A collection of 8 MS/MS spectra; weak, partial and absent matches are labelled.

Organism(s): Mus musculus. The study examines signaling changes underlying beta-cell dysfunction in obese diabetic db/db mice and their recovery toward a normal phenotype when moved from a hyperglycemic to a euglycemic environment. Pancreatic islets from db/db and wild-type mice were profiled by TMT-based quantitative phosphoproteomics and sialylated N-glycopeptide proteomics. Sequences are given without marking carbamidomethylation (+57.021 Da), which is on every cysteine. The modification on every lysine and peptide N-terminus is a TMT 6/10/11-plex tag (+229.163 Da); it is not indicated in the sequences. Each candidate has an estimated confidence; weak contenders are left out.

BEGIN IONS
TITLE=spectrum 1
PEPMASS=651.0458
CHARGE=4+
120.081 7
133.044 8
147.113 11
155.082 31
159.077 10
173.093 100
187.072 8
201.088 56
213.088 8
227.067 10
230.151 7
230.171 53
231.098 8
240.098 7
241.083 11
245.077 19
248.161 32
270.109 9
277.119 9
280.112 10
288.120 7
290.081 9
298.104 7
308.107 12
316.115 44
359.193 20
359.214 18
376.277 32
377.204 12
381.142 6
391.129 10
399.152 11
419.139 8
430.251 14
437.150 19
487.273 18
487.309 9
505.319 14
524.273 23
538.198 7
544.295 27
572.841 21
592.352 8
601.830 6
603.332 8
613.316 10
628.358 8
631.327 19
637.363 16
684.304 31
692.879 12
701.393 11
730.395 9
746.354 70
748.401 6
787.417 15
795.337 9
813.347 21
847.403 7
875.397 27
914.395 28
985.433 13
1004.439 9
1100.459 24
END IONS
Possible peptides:
1) EAGGSDEEQEKGS(ph)S(ph)SEK, probability 0.85
2) EAGGSDEEQEKGSS(ph)S(ph)EK, probability 0.10
3) EAGGSDEEQEKGS(ph)SS(ph)EK, probability 0.05
Calculated mass: 2600.1501 Da; Species: Mus musculus
Peaks accounted for for the first candidate:
| m/z | ion |
|---|---|
| 230.171 | whole tag |
| 359.214 | b1 |
| 376.277 | y1 |
| 430.251 | b2 |
| 487.273 | b3 |
| 487.309 | y2-H2O |
| 505.319 | y2 |
| 544.295 | b4 |
| 592.352 | y3 |
| 603.332 | a5 |
| 613.316 | b5-H2O |
| 631.327 | b5 |
| 746.354 | b6 |
| 847.403 | a7 |
| 875.397 | b7 |
| 1004.439 | b8 |

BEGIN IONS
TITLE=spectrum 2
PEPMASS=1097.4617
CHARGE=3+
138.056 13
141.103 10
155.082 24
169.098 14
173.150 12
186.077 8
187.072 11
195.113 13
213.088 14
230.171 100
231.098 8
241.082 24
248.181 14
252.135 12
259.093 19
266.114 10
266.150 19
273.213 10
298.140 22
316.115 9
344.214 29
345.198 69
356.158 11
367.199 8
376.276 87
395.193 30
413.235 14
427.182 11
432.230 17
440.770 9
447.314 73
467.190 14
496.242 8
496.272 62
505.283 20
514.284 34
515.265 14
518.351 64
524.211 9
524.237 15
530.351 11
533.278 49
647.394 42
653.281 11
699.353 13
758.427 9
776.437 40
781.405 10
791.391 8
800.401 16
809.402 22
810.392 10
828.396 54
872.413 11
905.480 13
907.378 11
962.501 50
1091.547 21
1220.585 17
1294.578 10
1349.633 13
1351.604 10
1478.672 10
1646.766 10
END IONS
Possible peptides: no confident match

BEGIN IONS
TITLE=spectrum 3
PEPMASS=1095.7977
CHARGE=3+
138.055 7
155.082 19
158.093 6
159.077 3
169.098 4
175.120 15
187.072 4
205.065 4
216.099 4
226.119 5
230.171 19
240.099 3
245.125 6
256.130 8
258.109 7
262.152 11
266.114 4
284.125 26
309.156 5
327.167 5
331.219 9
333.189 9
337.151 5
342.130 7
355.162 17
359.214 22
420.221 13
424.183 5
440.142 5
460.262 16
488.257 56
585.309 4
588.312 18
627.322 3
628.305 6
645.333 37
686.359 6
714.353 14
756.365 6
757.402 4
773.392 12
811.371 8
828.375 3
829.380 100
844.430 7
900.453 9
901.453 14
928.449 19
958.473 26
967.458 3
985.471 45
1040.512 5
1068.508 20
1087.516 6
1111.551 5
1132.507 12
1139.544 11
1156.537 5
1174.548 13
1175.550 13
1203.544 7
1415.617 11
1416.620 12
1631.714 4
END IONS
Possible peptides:
1) EEPEDVGM(ox)APGEASQGS(ph)DSEGGAQGPASASR, probability 0.60
2) EEPEDVGM(ox)APGEAS(ph)QGSDSEGGAQGPASASR, probability 0.30
3) EEPEDVGM(ox)APGEASQGSDS(ph)EGGAQGPASASR, probability 0.10
Species: Mus musculus
Peaks accounted for for the first candidate:
| m/z | ion |
|---|---|
| 155.082 | internal PG |
| 158.093 | y1-NH3 |
| 159.077 | internal AS |
| 169.098 | internal AP |
| 175.120 | y1 |
| 187.072 | internal GE |
| 205.065 | internal GM(ox) |
| 216.099 | internal SQ |
| 226.119 | internal APG |
| 230.171 | whole tag |
| 240.099 | internal GEA-H2O |
| 245.125 | y2-NH3 |
| 256.130 | internal PAS |
| 258.109 | internal GEA |
| 262.152 | y2 |
| 266.114 | internal PGE-H2O |
| 284.125 | internal PGE |
| 327.167 | internal PASA |
| 331.219 | a1 |
| 333.189 | y3 |
| 342.130 | internal PED |
| 355.162 | internal APGE |
| 359.214 | b1 |
| 420.221 | y4 |
| 460.262 | a2 |
| 488.257 | b2 |
| 585.309 | b3 |
| 588.312 | y6 |
| 627.322 | y7-H2O |
| 628.305 | y7-NH3 |
| 645.333 | y7 |
| 686.359 | a4 |
| 714.353 | b4 |
| 756.365 | y8-NH3 |
| 773.392 | y8 |
| 811.371 | b5-H2O |
| 829.380 | b5 |
| 844.430 | y9 |
| 900.453 | a6 |
| 901.453 | y10 |
| 928.449 | b6 |
| 958.473 | y11 |
| 967.458 | b7-H2O |
| 985.471 | b7 |
| 1068.508 | b8-CH4SO |
| 1087.516 | y12 |
| 1132.507 | b8 |
| 1139.544 | b9-CH4SO |
| 1156.537 | y13-H2O |
| 1174.548 | y13 |
| 1175.550 | a9 |
| 1203.544 | b9 |
| 1415.617 | y16-H3PO4 |
| 1416.620 | y16-H3PO4 iso1 |

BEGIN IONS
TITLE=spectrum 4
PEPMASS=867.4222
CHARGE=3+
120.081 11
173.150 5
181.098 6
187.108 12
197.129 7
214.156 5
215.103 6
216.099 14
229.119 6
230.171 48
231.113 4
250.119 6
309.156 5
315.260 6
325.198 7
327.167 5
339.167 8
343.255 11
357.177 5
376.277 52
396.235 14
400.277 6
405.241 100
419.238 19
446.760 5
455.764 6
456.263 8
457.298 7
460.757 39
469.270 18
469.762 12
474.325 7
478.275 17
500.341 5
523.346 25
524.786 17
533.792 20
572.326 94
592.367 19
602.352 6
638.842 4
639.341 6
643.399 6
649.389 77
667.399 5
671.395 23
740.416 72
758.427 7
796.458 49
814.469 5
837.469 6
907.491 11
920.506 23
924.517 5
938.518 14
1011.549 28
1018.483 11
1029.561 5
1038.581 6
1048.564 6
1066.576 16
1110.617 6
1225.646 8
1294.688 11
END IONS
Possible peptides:
1) LGGDVS(ph)PTQIDVSQFGS(ph)FK, probability 0.95
Calculated mass: 2599.2378 Da; Species: Mus musculus
Peaks accounted for:
| m/z | ion |
|---|---|
| 120.081 | imm F |
| 187.108 | internal VS |
| 215.103 | internal DV |
| 216.099 | internal SQ |
| 229.119 | internal ID |
| 230.171 | whole tag |
| 309.156 | internal PTQ-H2O |
| 315.260 | a1 |
| 325.198 | y4-H3PO4²⁺ |
| 327.167 | internal PTQ |
| 343.255 | b1 |
| 357.177 | internal QID |
| 376.277 | y1 |
| 400.277 | b2 |
| 457.298 | b3 |
| 523.346 | y2 |
| 572.326 | b4 |
| 592.367 | y3-H3PO4 |
| 643.399 | a5 |
| 649.389 | y4-H3PO4 |
| 671.395 | b5 |
| 740.416 | b6-H3PO4 |
| 796.458 | y5-H3PO4 |
| 837.469 | b7-H3PO4 |
| 924.517 | y6-H3PO4 |
| 938.518 | b8-H3PO4 |
| 1011.549 | y7-H3PO4 |
| 1018.483 | b8-H2O |
| 1066.576 | b9-H3PO4 |
| 1110.617 | y8-H3PO4 |
| 1225.646 | y9-H3PO4 |
| 1294.688 | b11-H3PO4 |

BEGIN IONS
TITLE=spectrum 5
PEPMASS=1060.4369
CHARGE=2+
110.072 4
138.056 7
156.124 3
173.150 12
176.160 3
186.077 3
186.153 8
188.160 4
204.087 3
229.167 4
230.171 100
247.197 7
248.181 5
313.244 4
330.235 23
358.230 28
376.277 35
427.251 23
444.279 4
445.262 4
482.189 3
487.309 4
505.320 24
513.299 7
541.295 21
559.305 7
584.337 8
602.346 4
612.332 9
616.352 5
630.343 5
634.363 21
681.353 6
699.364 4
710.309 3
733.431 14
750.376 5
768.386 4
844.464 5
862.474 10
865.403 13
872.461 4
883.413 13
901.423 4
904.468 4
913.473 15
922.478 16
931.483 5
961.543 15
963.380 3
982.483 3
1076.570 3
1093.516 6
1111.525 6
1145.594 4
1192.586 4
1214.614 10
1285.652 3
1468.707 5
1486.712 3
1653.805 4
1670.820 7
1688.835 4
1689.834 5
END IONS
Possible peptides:
1) QS(ph)NAS(ph)S(ph)DVEVEEK, probability 0.99
Calculated mass: 2118.8566 Da; Species: Mus musculus
Peaks accounted for:
| m/z | ion |
|---|---|
| 230.171 | whole tag |
| 330.235 | a1 |
| 358.230 | b1 |
| 376.277 | y1 |
| 427.251 | b2-H3PO4 |
| 487.309 | y2-H2O |
| 505.320 | y2 |
| 541.295 | b3-H3PO4 |
| 612.332 | b4-H3PO4 |
| 616.352 | y3-H2O |
| 634.363 | y3 |
| 710.309 | b4 |
| 733.431 | y4 |
| 844.464 | y5-H2O |
| 862.474 | y5 |
| 961.543 | y6 |
| 1076.570 | y7 |
| 1145.594 | y8-H3PO4 |

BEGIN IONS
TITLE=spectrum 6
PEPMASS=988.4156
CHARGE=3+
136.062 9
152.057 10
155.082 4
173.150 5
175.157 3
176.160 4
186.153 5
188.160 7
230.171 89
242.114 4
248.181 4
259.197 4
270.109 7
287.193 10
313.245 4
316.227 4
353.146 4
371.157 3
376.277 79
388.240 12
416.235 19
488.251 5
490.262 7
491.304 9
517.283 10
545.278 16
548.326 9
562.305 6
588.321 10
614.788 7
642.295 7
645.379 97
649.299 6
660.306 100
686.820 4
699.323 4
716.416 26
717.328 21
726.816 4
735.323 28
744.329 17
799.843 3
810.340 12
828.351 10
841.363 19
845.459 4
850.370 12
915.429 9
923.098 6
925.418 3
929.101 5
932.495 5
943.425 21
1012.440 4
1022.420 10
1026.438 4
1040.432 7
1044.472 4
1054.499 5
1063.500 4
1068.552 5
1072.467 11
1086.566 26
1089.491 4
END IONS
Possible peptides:
1) GEEDGPEERS(ph)GDET(ph)PGSEAPGDK, probability 0.75
2) GEEDGPEERS(ph)GDETPGS(ph)EAPGDK, probability 0.10
3) GEEDGPEERSGDET(ph)PGS(ph)EAPGDK, probability 0.10
Species: Mus musculus
Peaks accounted for for the first candidate:
| m/z | ion |
|---|---|
| 155.082 | internal GP |
| 230.171 | whole tag |
| 242.114 | internal PGS |
| 259.197 | a1 |
| 270.109 | internal DGP |
| 287.193 | b1 |
| 371.157 | internal PGSE |
| 376.277 | y1 |
| 388.240 | a2 |
| 416.235 | b2 |
| 491.304 | y2 |
| 517.283 | a3 |
| 545.278 | b3 |
| 548.326 | y3 |
| 614.788 | b9²⁺ |
| 642.295 | b4-H2O |
| 645.379 | y4 |
| 649.299 | b10-H3PO4²⁺ |
| 660.306 | b4 |
| 699.323 | b5-H2O |
| 716.416 | y5 |
| 717.328 | b5 |
| 735.323 | b12-H3PO4²⁺ |
| 799.843 | b13-H3PO4²⁺ |
| 845.459 | y6 |
| 915.429 | a7 |
| 925.418 | b7-H2O |
| 932.495 | y7 |
| 943.425 | b7 |
| 1026.438 | y17-H3PO4²⁺ |
| 1044.472 | a8 |
| 1068.552 | y9-H2O |
| 1072.467 | b8 |
| 1086.566 | y9 |

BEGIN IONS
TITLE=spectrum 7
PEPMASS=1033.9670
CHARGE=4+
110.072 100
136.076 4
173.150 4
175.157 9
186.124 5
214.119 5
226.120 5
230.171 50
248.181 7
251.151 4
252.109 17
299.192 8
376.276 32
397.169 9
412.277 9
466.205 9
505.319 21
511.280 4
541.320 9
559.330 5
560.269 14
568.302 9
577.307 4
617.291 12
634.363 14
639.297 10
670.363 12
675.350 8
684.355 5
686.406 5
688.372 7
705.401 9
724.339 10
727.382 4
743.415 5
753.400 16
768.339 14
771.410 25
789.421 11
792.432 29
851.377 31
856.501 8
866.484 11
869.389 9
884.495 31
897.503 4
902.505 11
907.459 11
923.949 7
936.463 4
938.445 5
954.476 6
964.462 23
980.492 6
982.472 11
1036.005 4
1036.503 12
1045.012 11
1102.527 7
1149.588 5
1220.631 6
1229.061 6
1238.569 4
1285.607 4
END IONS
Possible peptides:
1) S(ph)LEETLHNVDLS(ph)SDDELPRDEEALEDSAEEK, probability 0.50
2) S(ph)LEETLHNVDLSS(ph)DDELPRDEEALEDSAEEK, probability 0.50
Species: Mus musculus
Peaks accounted for for the first candidate:
| m/z | ion |
|---|---|
| 110.072 | imm H |
| 186.124 | internal NV-CO |
| 214.119 | internal NV |
| 230.171 | whole tag |
| 251.151 | internal LH |
| 252.109 | internal HN |
| 376.276 | y1 |
| 397.169 | b1 |
| 412.277 | b2-H3PO4 |
| 466.205 | internal HNVD |
| 505.319 | y2 |
| 511.280 | b7-H3PO4²⁺ |
| 541.320 | b3-H3PO4 |
| 560.269 | b7²⁺ |
| 568.302 | b8-H3PO4²⁺ |
| 617.291 | b8²⁺ |
| 634.363 | y3 |
| 639.297 | b3 |
| 670.363 | b4-H3PO4 |
| 688.372 | y4-NH3 |
| 705.401 | y4 |
| 724.339 | b10²⁺ |
| 768.339 | b4 |
| 771.410 | b5-H3PO4 |
| 792.432 | y5 |
| 851.377 | b5-H2O |
| 869.389 | b5 |
| 884.495 | b6-H3PO4 |
| 907.459 | y6 |
| 923.949 | y14²⁺ |
| 954.476 | a6 |
| 964.462 | b6-H2O |
| 980.492 | y15²⁺ |
| 982.472 | b6 |
| 1036.005 | y16-H2O²⁺ |
| 1036.503 | y7 |
| 1045.012 | y16²⁺ |
| 1102.527 | y17²⁺ |
| 1149.588 | y8 |
| 1220.631 | y9 |

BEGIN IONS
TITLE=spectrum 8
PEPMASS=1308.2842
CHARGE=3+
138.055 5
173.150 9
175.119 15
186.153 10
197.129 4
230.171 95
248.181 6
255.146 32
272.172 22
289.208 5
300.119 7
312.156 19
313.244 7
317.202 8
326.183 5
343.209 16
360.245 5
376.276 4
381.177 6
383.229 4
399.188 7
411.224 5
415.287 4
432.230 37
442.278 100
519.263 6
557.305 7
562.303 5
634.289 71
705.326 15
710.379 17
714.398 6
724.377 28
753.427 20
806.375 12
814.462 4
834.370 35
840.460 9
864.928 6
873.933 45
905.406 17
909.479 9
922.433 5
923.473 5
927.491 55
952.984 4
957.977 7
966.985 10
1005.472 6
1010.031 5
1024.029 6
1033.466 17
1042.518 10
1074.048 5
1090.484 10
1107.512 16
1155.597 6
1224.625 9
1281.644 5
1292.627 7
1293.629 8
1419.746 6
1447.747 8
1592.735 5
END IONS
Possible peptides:
1) SDSDAEAQGKPSDVSLTS(ph)SVTS(ph)LDSSPVDVAPR, probability 0.30
2) SDSDAEAQGKPSDVSLTSS(ph)VTS(ph)LDSSPVDVAPR, probability 0.25
3) SDSDAEAQGKPSDVSLTSSVT(ph)S(ph)LDSSPVDVAPR, probability 0.20
Peaks accounted for for the first candidate:
| m/z | ion |
|---|---|
| 175.119 | y1 |
| 197.129 | internal PV |
| 230.171 | whole tag |
| 255.146 | y2-NH3 |
| 272.172 | y2 |
| 289.208 | a1 |
| 300.119 | internal PSD |
| 312.156 | internal PVD |
| 317.202 | b1 |
| 326.183 | y3-NH3 |
| 343.209 | y3 |
| 399.188 | internal PSDV |
| 411.224 | internal PVDV |
| 415.287 | internal GK |
| 432.230 | b2 |
| 442.278 | y4 |
| 519.263 | b3 |
| 557.305 | y5 |
| 634.289 | b4 |
| 705.326 | b5 |
| 724.377 | b10²⁺ |
| 753.427 | y7 |
| 806.375 | a6 |
| 834.370 | b6 |
| 840.460 | y8 |
| 864.928 | b13-H2O²⁺ |
| 873.933 | b13²⁺ |
| 905.406 | b7 |
| 909.479 | y9-H2O |
| 923.473 | b14²⁺ |
| 927.491 | y9 |
| 957.977 | b15-H2O²⁺ |
| 966.985 | b15²⁺ |
| 1005.472 | a8 |
| 1033.466 | b8 |
| 1042.518 | y10 |
| 1074.048 | b17²⁺ |
| 1090.484 | b9 |
| 1155.597 | y11 |
| 1224.625 | y12-H3PO4 |
| 1419.746 | a10 |
| 1447.747 | b10 |
| 1592.735 | y15-NH3 |